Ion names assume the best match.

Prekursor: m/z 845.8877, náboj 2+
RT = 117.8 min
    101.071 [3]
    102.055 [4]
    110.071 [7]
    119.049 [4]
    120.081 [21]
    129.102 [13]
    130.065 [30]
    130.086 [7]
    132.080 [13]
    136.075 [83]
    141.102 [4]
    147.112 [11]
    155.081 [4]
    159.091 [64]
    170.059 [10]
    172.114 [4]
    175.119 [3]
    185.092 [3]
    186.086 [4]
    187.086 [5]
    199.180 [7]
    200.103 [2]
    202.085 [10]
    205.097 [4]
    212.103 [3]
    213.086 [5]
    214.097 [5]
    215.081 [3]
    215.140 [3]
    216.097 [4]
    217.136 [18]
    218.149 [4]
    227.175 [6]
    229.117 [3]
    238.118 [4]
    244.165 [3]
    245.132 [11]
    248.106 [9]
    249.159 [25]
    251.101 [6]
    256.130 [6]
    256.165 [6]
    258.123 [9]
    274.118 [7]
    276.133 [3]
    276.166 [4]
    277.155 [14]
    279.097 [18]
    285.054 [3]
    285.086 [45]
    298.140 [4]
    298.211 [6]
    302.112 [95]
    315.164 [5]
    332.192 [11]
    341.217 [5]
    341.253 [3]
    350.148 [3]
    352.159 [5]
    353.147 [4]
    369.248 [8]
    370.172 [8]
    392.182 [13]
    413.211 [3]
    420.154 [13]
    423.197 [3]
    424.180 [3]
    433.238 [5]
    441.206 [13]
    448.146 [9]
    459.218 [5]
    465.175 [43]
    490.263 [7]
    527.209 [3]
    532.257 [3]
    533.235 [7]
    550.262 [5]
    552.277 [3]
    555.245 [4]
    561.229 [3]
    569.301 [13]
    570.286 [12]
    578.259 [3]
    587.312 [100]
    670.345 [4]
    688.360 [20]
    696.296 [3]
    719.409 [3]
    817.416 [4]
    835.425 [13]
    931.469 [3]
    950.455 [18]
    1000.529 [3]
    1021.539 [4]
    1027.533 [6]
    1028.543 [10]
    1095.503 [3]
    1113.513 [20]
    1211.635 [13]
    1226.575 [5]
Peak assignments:
imm(F) 120.08
y1-18 129.10
y1-17 130.09
imm(Y) 136.08
y1 147.11
internal PG 155.08
imm(W) 159.09
internal NA 186.09
internal TN 216.10
y2 218.15
internal TPG-18 238.12
internal YL-28 249.16
internal DY-28 251.10
internal TPG 256.13
a2 274.12
internal YL 277.16
internal DY 279.10
b2 302.11
y3-17 315.16
y3 332.19
internal PGTN 370.17
internal DYL 392.18
y4 433.24
internal PGTNA 441.21
b3 465.18
y5 490.26
internal YDFT 527.21
a4 550.26
internal DYLY 555.25
y6-18 569.30
y6-17 570.29
b4 578.26
y6 587.31
y7-18 670.35
y7 688.36
y8-18 817.42
y8 835.43
y9 950.46
y10-18 1095.50
y10 1113.51
Proposed sequence: WDYLYDFTPGTNAK (0.99)
PTMs: none; Molecular formula: C80H107N17O24; Intensity explained: 65%; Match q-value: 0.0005; Measured neutral mass: 1689.761 Da; Stretches of unproven order: W1-D2

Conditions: Proteins were proteolysed with trypsin. Mass spectrometer: Q Exactive. Fragmentation method: HCD.